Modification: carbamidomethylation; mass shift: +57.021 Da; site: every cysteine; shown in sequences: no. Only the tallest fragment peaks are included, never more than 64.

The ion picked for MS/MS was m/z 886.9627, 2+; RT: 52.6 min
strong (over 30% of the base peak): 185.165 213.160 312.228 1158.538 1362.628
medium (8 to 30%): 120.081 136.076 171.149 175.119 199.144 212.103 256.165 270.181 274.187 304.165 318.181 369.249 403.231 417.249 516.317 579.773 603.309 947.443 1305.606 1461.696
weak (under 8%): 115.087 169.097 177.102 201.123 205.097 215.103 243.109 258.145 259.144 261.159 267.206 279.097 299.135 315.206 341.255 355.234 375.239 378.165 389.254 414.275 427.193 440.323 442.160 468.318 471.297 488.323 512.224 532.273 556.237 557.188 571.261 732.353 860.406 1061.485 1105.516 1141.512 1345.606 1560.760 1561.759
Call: LVVVGFPNSQEAEEVR (99%)
Mods: none
Chemical formula: C78H125N21O26
Mass error: +0.2 ppm
Explained intensity: 78%
Organism: Synechococcus elongatus
Residues the ladder does not order: L1-V2
Assignments: y1 +R (175.119); y2 +V (274.187); y3 +E (403.231); y4 +E (532.273); y5 +A (603.309); y6 +E (732.353); y7 +Q (860.406); y8 +S (947.443); y9 +N (1061.485); y10 +P (1158.538); y10++ (579.773); y11 +F (1305.606); y12 +G (1362.628); y13 +V (1461.696); y14 +V (1560.760); b2 +LV (213.160); b3 +V (312.228); b5 +VG (468.318); y10-NH3 (1141.512); y10-NH3++ (571.261); y12-NH3 (1345.606); a2 (185.165); a5 (440.323); internal-VV-CO (171.149); internal-GF-CO (177.102); internal-VV (199.144); internal-GF (205.097); internal-PN (212.103); internal-VVG (256.165); internal-PNS (299.135); internal-VGF (304.165); internal-VVVG (355.234); internal-PNSQ (427.193); internal-PNSQE (556.237); immonium F (120.081); y14 isotope (1561.759)

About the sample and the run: This sample is of Synechococcus elongatus PCC 7942 = FACHB-805 origin. Sample conditions: strain: PCC 7942; material: isolated thylakoid membranes; genotype: wild type; medium: BG11; treatment: growth light (40 µmol photons m-2 s-1); time: 14 days. Enzymatic digestion was performed using trypsin. Acquisition instrument: Q Exactive.